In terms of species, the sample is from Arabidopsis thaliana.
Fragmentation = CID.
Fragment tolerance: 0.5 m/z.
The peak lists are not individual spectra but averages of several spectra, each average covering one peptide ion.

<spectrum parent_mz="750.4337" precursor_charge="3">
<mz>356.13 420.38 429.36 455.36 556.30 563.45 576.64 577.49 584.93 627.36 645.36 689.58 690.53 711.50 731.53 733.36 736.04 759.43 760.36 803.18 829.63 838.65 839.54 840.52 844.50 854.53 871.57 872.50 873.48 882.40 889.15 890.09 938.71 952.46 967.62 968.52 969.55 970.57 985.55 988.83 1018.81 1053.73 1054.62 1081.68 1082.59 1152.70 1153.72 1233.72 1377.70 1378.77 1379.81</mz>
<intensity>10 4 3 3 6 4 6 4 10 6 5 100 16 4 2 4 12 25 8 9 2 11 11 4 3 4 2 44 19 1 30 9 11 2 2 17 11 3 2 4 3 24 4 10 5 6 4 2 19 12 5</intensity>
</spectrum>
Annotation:
mz,ion
563.45,y2 +K(itraq4)K(itraq4)
839.54,y4 +EF
420.38,y4^2
968.52,y5 +E
1081.68,y6 +I
1152.70,y7 +A
1377.70,y9 +PQ
689.58,y9^2
803.18,y11^2 +NI
838.65,y12^2 +A
889.15,y13^2 +T
938.71,y14^2 +V
645.36,b6
759.43,b7 +N
872.50,b8 +I
584.93,b11^2 +PQA
829.63,y12-H2O^2
455.36,b4-H2O
556.30,b5-H2O
627.36,b6-H2O
854.53,b8-H2O
356.13,b3-H2O or y3^2
760.36,b7+i
840.52,y4+i
873.48,b8+i
1082.59,y6+i
1153.72,y7+i
1378.77,y9+i
ID: (itraq4)-AGTVTANIPQAIEEFK(itraq4)K(itraq4)
Conf.: 99%
Modified residues: an iTRAQ 4-plex tag on the N-terminus, an iTRAQ 4-plex tag on K16 and an iTRAQ 4-plex tag on K17
Calculated mass: 2248.2793 Da
Cleavages seen: 11 of 16
Species: Arabidopsis thaliana
Order not shown by the fragments: A1-T3, P9-Q10, E14-F15